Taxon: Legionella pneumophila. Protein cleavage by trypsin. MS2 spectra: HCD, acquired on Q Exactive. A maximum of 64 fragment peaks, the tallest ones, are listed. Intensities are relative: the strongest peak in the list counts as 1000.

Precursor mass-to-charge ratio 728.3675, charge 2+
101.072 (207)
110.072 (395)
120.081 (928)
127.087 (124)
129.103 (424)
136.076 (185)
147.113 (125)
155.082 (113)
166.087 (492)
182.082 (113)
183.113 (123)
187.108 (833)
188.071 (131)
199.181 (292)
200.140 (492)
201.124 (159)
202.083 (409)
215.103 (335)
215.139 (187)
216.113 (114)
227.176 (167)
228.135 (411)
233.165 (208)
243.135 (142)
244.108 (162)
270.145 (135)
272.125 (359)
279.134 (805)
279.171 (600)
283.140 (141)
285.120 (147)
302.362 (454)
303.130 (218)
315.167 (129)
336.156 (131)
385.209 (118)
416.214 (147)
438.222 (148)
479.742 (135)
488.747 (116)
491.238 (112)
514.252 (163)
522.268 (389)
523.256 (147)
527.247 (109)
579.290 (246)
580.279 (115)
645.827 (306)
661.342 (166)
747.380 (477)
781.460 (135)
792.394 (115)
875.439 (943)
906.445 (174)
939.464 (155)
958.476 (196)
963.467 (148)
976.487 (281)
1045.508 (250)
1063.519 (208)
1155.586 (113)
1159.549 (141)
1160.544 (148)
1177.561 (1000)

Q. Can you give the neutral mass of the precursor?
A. (m/z − 1.00728) × 2 = 1454.720 Da.

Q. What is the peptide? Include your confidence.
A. DVGIHGPAQTSNLF 0.99

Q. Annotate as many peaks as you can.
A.
mz,ion
101.072,immonium Q
110.072,immonium H
120.081,immonium F
127.087,int GP-CO
155.082,int GP
166.087,y1
187.108,a2
200.140,int NL-CO
202.083,int SN
215.103,b2
228.135,int NL
272.125,b3
279.171,y2
285.120,int TSN-H2O
303.130,int TSN
315.167,int SNL
385.209,b4
416.214,int TSNL
438.222,b9^2
479.742,b10-H2O^2
488.747,b10^2
522.268,b5
523.256,b11-H2O^2
579.290,b6
580.279,b12-H2O^2
645.827,b13^2
747.380,b8
875.439,b9
958.476,b10-H2O
976.487,b10
1045.508,b11-H2O
1063.519,b11
1159.549,b12-H2O
1160.544,b12-NH3
1177.561,b12

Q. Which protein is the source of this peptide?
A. L,D-transpeptidase (C3928_10870, A0A2S6EWL2), residues 109 to 122; it is shared, with other genes numbering 1.